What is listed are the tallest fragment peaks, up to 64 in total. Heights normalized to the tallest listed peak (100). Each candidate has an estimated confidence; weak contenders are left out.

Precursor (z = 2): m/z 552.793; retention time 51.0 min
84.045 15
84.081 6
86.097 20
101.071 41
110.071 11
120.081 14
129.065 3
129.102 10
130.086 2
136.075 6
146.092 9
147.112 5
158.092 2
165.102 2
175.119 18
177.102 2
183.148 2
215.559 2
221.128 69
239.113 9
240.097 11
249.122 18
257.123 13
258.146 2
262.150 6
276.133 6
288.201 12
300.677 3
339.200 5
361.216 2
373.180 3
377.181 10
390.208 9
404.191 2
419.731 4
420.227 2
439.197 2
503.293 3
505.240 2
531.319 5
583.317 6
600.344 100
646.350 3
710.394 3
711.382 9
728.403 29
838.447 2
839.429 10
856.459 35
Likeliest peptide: TFQQPIQSR
Posterior probability: 0.99
Modifications: none; Formula: C48H77N15O15; Monoisotopic mass: 1103.5724 Da; Explained intensity: 81%; Bond coverage: 7 of 8; Protein's organism: Saccharomyces cerevisiae; Precursor neutral mass: 1103.571 Da; Order not shown by the fragments: T1-F2
Identified fragments: {"175.12": "y1", "262.15": "y2", "390.21": "y3", "503.29": "y4", "600.34": "y5", "300.68": "y5^2+", "728.40": "y6", "856.46": "y7", "249.12": "b2", "377.18": "b3", "505.24": "b4", "158.09": "y1-17", "373.18": "y3-17", "583.32": "y5-17", "710.39": "y6-18", "711.38": "y6-17", "838.45": "y7-18", "839.43": "y7-17", "419.73": "y7-18^2+", "221.13": "a2", "257.12": "int. QQ", "276.13": "int. FQ", "339.20": "int. QPI", "404.19": "int. FQQ", "84.05": "imm. Q-17", "86.10": "imm. L/I", "101.07": "imm. Q", "120.08": "imm. F"}

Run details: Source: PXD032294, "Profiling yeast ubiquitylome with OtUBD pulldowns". Sample: Saccharomyces cerevisiae. Sample details: material: whole cell lysate, affinity pulldown eluate; medium: YPD; time: mid-exponential phase. Enzymatic digestion was performed using trypsin. What were the spectra measured on? Q Exactive.